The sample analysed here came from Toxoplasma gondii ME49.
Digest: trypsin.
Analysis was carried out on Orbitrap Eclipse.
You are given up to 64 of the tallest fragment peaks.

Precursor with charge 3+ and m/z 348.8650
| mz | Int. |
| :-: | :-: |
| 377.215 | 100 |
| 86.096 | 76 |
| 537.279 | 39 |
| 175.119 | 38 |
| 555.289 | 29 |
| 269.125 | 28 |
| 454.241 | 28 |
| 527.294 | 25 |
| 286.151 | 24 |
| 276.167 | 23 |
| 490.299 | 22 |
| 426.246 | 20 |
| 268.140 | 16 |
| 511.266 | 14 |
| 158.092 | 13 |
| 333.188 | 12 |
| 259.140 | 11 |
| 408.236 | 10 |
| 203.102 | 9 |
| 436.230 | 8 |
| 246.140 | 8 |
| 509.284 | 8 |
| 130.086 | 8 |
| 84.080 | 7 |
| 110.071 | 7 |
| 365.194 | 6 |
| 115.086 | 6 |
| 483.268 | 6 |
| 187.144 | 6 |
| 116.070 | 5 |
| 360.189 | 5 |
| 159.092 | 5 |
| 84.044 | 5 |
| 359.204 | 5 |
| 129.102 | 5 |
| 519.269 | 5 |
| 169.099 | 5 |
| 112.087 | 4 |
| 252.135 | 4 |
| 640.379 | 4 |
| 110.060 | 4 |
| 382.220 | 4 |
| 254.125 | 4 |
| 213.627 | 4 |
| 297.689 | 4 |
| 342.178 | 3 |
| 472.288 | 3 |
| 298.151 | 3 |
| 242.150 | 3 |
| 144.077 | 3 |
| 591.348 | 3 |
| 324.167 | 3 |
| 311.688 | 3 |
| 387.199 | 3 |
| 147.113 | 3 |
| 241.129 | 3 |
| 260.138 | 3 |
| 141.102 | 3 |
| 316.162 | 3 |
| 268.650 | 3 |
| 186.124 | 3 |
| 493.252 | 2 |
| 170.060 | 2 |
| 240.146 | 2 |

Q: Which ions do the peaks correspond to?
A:
* 84.04 = immonium E-H2O
* 86.10 = immonium L/I
* 112.09 = immonium R-NH3
* 141.10 = int PA-CO
* 158.09 = y1-NH3
* 169.10 = int PA
* 175.12 = y1
* 203.10 = int TT
* 259.14 = y2-NH3
* 268.14 = b2-H2O
* 269.13 = b2-NH3
* 276.17 = y2
* 286.15 = b2
* 359.20 = y3-H2O
* 360.19 = y3-NH3
* 365.19 = b3-H2O
* 377.22 = y3
* 426.25 = a4
* 436.23 = b4-H2O
* 454.24 = b4
* 472.29 = y4-H2O
* 490.30 = y4
* 527.29 = a5
* 537.28 = b5-H2O
* 555.29 = b5
* 591.35 = y5

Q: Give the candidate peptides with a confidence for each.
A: ERPATITTR (confidence 99%)

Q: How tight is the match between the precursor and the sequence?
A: theoretical_mz=348.8647; error=+0.8 ppm.

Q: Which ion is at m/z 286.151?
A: m/z 286.151 = b2; the first 2 residues (ER), charge 1+.

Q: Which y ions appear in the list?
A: y1, y2, y3, y4 and y5.